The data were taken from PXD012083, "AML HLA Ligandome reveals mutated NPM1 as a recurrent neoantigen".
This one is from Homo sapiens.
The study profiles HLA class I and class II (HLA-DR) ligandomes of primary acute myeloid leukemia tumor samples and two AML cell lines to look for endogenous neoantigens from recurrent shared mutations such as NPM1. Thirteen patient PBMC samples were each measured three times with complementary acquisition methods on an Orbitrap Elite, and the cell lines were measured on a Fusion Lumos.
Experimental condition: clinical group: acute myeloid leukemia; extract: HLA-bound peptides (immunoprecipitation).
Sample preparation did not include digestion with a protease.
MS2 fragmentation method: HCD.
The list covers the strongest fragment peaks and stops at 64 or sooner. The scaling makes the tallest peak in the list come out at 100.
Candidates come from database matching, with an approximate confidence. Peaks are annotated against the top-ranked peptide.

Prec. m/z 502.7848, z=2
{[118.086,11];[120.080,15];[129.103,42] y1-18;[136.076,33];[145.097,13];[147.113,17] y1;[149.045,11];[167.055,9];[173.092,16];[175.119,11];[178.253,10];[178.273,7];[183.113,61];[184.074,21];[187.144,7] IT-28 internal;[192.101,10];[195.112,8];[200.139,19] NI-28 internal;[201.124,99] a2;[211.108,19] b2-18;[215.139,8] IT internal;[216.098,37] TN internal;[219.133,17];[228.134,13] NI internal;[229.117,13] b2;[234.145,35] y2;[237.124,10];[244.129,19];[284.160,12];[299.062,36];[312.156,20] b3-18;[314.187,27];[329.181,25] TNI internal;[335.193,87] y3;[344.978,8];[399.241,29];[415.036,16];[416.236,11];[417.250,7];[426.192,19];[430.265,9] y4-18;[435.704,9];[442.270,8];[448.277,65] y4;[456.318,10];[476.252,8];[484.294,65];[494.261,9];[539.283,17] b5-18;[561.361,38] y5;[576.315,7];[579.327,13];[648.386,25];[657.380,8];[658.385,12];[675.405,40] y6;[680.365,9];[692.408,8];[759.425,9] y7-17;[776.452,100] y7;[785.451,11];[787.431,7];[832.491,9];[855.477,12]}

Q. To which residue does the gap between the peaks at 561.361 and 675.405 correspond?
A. The gap amounts to 114.044; the matching residue is asparagine (N) at residue mass 114.043.

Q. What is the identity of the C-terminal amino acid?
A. Lysine, symbol K.

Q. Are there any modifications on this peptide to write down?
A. Negative.

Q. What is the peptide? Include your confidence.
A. EVTNIITSK 0.99

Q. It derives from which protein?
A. Fatty acid CoA ligase Acsl3 (ACSL3, O95573), residues 206 to 214.